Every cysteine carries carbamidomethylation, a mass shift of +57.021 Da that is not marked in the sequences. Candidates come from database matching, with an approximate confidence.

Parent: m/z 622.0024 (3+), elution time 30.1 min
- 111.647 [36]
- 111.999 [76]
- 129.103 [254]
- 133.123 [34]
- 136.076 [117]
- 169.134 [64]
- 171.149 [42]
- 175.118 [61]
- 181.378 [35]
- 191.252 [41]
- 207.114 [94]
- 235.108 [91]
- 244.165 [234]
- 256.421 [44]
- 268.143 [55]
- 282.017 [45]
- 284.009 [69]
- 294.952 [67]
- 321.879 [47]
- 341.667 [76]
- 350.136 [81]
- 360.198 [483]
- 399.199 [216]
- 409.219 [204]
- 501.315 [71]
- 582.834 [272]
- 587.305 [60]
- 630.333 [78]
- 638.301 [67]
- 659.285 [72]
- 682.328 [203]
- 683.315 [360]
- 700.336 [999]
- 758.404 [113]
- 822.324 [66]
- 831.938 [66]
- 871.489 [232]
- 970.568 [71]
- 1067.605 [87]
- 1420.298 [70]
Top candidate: QREATNPPVIQEEKPK
Est. probability: 0.90
Mods: none
Elemental formula: C80H134N24O27
Error: +0.2 ppm
Share of listed intensity explained: 57%
Backbone bonds with an ion: 5 of 15
Source protein: Protein disulfide-isomerase A3 (PDIA3, P30101)
Position in protein: 481-496
Taxon: Homo sapiens
Observed mass: 1862.985 Da
Peak annotations: 244.165 [y2+] | 758.404 [y6+] | 871.489 [y7+] | 1067.605 [y9+] | 582.834 [y10++] | 700.336 [b6+] | 399.199 [b7++] | 129.103 [y1-H2O+] | 268.143 [b2-NH3+] | 682.328 [b6-H2O+] | 683.315 [b6-NH3+] | 341.667 [b6-H2O++]

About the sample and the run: The biological material was derived from Homo sapiens. MS/MS fragmentation: HCD.